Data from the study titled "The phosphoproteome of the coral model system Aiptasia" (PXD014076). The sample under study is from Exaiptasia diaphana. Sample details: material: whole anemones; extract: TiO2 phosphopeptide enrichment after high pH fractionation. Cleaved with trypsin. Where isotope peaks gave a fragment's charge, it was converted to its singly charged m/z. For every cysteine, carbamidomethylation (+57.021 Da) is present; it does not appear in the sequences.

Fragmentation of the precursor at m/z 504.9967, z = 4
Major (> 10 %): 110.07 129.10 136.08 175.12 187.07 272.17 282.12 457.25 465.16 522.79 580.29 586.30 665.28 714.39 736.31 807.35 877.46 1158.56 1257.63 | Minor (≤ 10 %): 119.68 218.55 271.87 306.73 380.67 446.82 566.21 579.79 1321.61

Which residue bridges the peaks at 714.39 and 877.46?
Taking the difference yields 163.07, in agreement with tyrosine (Y), residue mass 163.06.

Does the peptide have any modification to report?
Modified: yes (phosphorylation on S3).

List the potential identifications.
KES(+79.97)VVHVSGHYKENAPR (confidence 98%)

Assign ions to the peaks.
y1 (175.12), y2 (272.17), y4 (457.25), y5 (586.30), y6 (714.39), y7 (877.46), y10 2+ (579.79), y11 (1257.63), b6 2+ (380.67), SGH internal (282.12), immonium H (110.07), immonium Y (136.08)

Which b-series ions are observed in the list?
b6.